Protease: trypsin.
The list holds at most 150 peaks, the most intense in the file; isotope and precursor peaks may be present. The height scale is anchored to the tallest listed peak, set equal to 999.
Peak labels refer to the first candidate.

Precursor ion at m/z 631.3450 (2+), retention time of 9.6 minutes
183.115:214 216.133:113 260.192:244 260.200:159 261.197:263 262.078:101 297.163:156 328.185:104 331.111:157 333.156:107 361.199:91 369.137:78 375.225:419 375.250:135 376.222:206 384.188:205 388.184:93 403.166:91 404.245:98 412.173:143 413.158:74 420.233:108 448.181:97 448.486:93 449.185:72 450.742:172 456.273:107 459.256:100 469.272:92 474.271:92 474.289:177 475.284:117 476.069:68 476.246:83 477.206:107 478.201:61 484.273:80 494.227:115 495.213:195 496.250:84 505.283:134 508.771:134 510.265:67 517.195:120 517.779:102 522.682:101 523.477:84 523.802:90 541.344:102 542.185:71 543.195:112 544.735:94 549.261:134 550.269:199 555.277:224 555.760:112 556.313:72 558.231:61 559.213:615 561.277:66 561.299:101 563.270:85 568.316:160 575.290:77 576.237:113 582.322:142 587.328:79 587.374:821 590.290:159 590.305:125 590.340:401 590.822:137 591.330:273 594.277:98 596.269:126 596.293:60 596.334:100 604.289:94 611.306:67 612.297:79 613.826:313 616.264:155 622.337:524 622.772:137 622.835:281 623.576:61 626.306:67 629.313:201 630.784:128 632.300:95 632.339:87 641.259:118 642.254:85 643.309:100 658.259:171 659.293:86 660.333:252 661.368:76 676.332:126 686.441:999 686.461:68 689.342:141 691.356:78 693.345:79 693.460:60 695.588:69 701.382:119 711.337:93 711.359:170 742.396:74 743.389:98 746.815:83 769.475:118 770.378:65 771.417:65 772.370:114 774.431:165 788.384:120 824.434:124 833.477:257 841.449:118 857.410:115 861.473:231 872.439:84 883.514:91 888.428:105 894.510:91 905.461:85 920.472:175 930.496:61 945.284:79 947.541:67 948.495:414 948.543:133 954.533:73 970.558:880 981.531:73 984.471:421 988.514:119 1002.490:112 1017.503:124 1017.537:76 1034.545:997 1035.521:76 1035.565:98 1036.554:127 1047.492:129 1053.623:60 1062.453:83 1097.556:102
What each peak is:
260.200 y2 +IK
375.225 y3 +D
474.289 y4 +V
587.374 y5 +I
686.441 y6 +V
833.477 y7 +M(+15.99)
474.271 y8(2+) +N
1034.545 y9 +S
517.779 y9(2+)
576.237 b5
788.384 b7 +VI
1002.490 b9 +VD
456.273 y4-H2O
769.475 y7-CH4SO
883.514 y8-CH4SO
930.496 y8-NH3
970.558 y9-CH4SO
1017.537 y9-NH3
508.771 y9-H2O(2+)
412.173 b4-NH3
558.231 b5-H2O
559.213 b5-NH3
770.378 b7-H2O
984.471 b9-H2O
1097.556 b10-H2O
622.337 parent-H2O(2+)
328.185 int IVD
448.181 int VSNM(+15.99)
622.835 parent-H2O(2+) iso1
Plausible peptides:
#1 QVSNM(+15.99)VIVDIK: 99%
Mods: oxidation on M5; Elemental formula: C54H96N14O18S; Monoisotopic mass: 1260.6748 Da; Explained intensity: 36%; Bond coverage: 8 of 10; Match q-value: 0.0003